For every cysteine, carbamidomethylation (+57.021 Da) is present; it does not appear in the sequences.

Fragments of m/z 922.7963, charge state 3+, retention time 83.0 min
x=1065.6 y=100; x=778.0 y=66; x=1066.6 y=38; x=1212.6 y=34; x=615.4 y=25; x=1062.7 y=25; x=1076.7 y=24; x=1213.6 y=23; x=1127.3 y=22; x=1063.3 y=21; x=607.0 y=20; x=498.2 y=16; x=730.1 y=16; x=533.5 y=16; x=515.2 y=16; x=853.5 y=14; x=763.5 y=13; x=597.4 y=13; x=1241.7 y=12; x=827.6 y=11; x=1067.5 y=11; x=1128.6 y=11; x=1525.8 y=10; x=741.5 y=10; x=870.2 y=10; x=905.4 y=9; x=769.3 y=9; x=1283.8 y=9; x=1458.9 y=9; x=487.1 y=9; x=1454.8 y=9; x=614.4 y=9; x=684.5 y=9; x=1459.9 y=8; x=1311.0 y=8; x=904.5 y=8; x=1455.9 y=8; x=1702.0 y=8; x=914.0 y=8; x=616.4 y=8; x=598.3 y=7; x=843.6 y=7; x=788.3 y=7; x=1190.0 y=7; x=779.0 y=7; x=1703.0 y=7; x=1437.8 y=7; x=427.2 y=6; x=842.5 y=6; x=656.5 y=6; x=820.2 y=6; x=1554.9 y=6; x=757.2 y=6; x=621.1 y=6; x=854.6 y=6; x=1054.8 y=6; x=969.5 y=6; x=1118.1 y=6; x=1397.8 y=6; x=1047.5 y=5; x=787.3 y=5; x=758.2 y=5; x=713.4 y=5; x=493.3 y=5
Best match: SAENIKPGMTVIAGNAFPDTHPEIEK 99%
Modifications: none
Matched intensity: 68%
Cleavages seen: 12 of 25
Source protein: UDP-N-acetylmuramate--L-alanine ligase (murC, P40778)
Position in protein: 54-79
Organism: Bacillus subtilis
Order not shown by the fragments: S1-I5, P7-V11, P18-D19, T20-H21, P22-E25
Assigned peaks:
y7^2 427.2
b5-NH3 498.2
b5 515.2
y9^2 533.5
y5-H2O 597.4
y10^2 607.0
y5 615.4
y5+i 616.4
y14^2 763.5
b16^2 778.0
y15^2 820.2
b17-H2O^2 842.5
y7 853.5
y7+i 854.6
y9-H2O 1047.5
y20^2 1062.7
y9 1065.6
y9+i 1066.6
b21^2 1076.7
b11 1128.6
y10 1212.6
y10+i 1213.6
b12 1241.7
y11 1283.8
b25^2 1311.0
y12 1397.8
y13-NH3 1437.8
y13 1454.8
y13+i 1455.9
y14 1525.8
b16 1554.9
b17 1702.0
b17+i 1703.0

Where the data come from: Organism: Bacillus subtilis subsp. subtilis str. 168. Sample conditions: strain: 168 trp+; material: cells; extract: trypsin digest; method: LTQ Orbitrap Elite, CID. The digestion used trypsin. Fragmentation used: CID. Expect fragment mass errors of up to 0.5 m/z.